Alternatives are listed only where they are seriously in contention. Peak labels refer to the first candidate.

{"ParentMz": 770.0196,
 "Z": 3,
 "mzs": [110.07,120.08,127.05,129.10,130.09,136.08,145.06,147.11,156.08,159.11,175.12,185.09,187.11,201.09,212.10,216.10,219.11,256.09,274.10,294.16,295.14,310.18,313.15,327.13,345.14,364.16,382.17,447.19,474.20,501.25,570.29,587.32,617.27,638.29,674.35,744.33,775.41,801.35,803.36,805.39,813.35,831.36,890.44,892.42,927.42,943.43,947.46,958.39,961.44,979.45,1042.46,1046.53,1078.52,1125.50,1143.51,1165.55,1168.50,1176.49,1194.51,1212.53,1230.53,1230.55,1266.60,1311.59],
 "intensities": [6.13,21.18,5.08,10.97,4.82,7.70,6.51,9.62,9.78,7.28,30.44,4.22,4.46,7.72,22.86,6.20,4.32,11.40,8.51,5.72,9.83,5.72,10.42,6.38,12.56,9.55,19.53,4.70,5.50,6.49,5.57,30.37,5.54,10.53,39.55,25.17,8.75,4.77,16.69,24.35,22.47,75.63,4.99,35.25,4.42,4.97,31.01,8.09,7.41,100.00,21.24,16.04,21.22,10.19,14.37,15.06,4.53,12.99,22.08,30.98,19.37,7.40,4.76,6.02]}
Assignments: 159.11 (int. SV-CO), 175.12 (y1), 185.09 (int. SP), 187.11 (int. SV), 212.10 (int. PN), 216.10 (int. QS), 294.16 (y5²⁺), 295.14 (int. QSP-H2O), 313.15 (int. QSP), 327.13 (int. TEN-H2O), 345.14 (int. TEN), 570.29 (y5-NH3), 587.32 (y5), 674.35 (y6), 744.33 (b6), 803.36 (a7), 805.39 (y7), 813.35 (b7-H2O), 831.36 (b7), 892.42 (y8), 961.44 (y18²⁺), 979.45 (y9), 1042.46 (b9), 1078.52 (y10), 1125.50 (b10-H2O), 1143.51 (b10), 1165.55 (y11), 1212.53 (b11-H2O), 1230.53 (b11), 1266.60 (y12), 1311.59 (b12-H2O)
Sequence: RTENDQSPNTSVSSMSPLSDR
Probability: 99%
Mods: none
Formula: C90H150N30O39S
Mass error: -1.2 ppm
Explained intensity: 67%
Bonds covered: 12 of 20
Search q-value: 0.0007
Source protein: Ubiquitin carboxyl-terminal hydrolase (LOC118272802, A0A2H1W393)
Precursor neutral mass: 2307.037 Da
Order taken from the database: R1-E3, N4-Q6, P8-N9, P17-D20

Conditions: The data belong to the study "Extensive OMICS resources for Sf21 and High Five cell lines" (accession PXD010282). Species listed for the study: Spodoptera frugiperda and Trichoplusia ni. Conditions of this sample: strain: Sf21; material: cells; extract: tryptic peptides, high pH reversed-phase prefractionated; method: MaxQuant Andromeda peak list, HCD FTMS. Digest: trypsin. The peak lists were processed by MaxQuant, which moves fragments of known charge to their 1+ m/z.